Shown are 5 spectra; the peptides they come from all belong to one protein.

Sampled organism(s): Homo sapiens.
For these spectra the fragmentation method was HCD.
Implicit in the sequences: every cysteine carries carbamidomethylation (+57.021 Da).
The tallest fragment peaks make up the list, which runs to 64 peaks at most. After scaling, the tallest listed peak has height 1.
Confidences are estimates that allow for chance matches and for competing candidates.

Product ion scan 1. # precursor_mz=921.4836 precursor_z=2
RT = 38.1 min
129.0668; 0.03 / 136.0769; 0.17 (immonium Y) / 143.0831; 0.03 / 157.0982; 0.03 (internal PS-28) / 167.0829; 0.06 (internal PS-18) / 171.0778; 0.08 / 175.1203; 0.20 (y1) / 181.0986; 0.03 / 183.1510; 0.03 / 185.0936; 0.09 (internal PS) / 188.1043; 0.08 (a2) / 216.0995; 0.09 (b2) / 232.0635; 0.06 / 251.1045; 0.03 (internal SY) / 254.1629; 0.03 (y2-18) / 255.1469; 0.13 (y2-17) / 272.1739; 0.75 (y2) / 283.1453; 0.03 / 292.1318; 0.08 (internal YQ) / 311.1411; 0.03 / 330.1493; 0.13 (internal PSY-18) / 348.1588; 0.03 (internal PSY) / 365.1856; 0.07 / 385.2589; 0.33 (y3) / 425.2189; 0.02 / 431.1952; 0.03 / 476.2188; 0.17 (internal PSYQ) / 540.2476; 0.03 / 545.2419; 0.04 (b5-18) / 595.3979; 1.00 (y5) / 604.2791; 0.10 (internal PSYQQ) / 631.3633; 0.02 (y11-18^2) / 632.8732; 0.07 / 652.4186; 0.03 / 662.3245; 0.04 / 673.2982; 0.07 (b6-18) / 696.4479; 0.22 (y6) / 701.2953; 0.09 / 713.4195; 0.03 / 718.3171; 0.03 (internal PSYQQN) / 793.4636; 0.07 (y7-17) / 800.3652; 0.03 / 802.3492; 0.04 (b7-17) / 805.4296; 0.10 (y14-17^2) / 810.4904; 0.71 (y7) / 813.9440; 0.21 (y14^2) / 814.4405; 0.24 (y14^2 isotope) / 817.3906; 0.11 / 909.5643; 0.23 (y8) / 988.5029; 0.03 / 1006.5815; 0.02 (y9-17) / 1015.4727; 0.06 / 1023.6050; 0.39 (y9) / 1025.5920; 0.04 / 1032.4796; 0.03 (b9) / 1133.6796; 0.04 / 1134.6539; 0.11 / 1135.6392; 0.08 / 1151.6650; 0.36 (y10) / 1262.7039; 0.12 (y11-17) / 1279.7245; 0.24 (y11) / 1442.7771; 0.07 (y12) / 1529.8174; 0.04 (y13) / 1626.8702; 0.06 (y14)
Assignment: NTPSYQQNVNTPILPR
Estimated probability: 0.99
Other candidates: none found

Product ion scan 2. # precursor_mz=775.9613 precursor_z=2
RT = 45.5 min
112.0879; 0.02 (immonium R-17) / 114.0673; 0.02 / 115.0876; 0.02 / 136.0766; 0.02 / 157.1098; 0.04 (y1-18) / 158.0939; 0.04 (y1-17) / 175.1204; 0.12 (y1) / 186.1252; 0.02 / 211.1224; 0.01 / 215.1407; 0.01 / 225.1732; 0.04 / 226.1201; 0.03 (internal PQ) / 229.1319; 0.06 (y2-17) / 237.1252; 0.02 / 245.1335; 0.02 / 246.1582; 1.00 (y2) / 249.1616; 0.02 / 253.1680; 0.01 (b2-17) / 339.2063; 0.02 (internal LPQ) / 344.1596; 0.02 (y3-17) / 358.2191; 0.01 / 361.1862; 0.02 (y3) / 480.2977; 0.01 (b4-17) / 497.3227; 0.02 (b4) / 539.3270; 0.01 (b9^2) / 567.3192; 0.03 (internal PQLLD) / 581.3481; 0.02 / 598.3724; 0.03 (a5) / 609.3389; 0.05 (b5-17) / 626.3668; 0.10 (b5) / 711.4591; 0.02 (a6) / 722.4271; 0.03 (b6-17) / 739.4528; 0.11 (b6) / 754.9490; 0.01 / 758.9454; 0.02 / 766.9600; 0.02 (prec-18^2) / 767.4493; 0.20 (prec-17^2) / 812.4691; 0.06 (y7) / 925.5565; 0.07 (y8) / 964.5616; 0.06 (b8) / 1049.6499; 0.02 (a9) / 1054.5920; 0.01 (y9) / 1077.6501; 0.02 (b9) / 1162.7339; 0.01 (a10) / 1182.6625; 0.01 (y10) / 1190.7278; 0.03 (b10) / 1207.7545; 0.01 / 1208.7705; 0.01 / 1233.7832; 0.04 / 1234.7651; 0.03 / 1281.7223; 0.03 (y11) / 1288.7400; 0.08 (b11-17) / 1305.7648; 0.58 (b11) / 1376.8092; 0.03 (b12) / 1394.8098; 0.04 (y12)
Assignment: RIVQELPQLLDAR
Estimated probability: 0.99
Other candidates: none found

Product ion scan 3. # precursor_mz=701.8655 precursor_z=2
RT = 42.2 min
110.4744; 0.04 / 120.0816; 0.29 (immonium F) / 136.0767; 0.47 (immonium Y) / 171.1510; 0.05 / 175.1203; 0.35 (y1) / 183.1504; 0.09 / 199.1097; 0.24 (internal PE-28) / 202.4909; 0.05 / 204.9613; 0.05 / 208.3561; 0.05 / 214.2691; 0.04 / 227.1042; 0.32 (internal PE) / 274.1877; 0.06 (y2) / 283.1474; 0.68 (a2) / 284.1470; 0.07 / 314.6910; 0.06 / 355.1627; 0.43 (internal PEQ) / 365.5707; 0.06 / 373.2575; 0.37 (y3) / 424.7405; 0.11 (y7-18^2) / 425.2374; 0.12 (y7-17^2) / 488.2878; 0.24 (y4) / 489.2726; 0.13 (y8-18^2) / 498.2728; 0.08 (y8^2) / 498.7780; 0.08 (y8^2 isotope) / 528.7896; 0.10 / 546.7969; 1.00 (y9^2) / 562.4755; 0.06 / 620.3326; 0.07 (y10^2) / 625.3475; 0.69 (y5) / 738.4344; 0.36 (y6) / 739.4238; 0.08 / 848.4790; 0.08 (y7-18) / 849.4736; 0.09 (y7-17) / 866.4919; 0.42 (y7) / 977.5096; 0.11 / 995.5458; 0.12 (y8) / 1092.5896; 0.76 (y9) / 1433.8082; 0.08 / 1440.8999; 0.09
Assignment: YFPEQIHDVVR
Estimated probability: 0.99
Other candidates: none found

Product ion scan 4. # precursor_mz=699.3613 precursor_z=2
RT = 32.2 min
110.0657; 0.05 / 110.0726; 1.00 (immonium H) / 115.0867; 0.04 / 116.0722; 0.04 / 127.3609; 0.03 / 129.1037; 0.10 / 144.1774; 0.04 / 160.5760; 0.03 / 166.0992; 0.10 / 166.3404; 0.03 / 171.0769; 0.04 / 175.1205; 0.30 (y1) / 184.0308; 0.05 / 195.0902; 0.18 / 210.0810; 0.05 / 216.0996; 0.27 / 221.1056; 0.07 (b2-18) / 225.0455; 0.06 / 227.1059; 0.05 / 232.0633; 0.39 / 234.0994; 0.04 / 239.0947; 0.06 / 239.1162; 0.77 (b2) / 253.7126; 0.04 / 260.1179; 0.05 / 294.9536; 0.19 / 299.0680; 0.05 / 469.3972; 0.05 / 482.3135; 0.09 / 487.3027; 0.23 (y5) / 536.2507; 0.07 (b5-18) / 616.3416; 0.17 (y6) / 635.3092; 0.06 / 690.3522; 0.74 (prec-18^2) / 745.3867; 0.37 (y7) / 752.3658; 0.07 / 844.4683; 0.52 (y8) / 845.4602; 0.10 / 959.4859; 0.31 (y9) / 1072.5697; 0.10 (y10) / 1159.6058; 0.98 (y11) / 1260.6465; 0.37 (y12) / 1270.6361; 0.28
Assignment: HTSLDVEEAAAVR
Estimated probability: 0.99
Other candidates: none found

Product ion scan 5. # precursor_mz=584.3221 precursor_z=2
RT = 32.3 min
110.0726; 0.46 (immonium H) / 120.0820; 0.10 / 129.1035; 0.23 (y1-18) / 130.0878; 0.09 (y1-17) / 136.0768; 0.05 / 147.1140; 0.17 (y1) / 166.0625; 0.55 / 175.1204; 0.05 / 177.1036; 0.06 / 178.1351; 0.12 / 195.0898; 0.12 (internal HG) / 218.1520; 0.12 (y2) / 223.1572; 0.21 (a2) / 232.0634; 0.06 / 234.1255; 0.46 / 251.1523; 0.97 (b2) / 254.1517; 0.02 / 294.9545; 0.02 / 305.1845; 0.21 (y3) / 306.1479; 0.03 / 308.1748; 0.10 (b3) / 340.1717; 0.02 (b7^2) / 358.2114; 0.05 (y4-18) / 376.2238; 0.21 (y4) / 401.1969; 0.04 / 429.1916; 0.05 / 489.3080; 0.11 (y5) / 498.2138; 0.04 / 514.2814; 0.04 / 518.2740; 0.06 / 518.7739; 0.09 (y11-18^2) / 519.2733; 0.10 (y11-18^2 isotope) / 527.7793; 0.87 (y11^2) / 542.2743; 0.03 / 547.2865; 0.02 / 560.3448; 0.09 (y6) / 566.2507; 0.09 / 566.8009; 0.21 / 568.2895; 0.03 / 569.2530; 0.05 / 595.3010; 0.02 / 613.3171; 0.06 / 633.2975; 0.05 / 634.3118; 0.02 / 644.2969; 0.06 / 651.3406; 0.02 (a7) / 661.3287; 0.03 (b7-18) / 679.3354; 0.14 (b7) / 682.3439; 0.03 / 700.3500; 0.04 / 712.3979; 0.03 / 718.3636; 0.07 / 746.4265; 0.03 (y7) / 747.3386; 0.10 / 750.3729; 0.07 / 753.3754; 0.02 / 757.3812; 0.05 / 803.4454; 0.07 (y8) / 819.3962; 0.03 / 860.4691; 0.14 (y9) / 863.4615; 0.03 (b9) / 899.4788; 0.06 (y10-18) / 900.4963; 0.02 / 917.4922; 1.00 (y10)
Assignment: IHGGGWALASAK
Estimated probability: 0.99
Other candidates: none found

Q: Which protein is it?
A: Neutral cholesterol ester hydrolase 1 (NCEH1, Q6PIU2).

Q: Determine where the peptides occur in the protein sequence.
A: IHGGGWALASAK (112-123), YFPEQIHDVVR (154-164), NTPSYQQNVNTPILPR (230-245), HTSLDVEEAAAVR (271-283), RIVQELPQLLDAR (311-323).

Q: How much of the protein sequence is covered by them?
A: Coverage 16% (65/408 residues).